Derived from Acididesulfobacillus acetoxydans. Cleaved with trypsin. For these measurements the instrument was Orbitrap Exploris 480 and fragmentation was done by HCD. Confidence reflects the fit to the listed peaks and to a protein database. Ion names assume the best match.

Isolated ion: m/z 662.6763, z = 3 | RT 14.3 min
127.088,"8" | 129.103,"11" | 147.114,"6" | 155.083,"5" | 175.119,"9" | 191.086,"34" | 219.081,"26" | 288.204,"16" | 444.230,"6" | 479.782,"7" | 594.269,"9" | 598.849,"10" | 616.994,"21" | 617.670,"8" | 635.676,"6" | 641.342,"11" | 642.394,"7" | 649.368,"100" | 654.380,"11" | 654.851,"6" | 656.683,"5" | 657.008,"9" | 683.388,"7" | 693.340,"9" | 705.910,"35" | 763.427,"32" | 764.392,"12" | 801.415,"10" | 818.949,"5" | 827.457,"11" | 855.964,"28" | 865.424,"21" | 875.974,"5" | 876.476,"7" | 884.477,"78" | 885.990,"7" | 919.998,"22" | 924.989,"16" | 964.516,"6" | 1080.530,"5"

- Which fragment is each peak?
  y1 = 175.119; y2 = 288.204; y8^2 = 479.782; y11^2 = 649.368; y12^2 = 705.910; y13^2 = 763.427; y14^2 = 827.457; y15^2 = 855.964; y16^2 = 884.477; y17^2 = 919.998; b2 = 219.081; y14-NH3^2 = 818.949; y16-NH3^2 = 875.974; b2-CH4SO = 155.083; a2 = 191.086; precursor-CH4SO^3 = 641.342; precursor-H2O^3 = 656.683; precursor-NH3^3 = 657.008; y16-NH3^2 M+1 = 876.476

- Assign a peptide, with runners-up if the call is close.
  M(ox)AGGQDIPIEERAGKEIR
Match confidence: confident
Alternative assignments: none

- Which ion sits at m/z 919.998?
  The peak at m/z 919.998 comes from y17^2, that is, the last 17 residues (AGGQDIPIEERAGKEIR), charge 2+.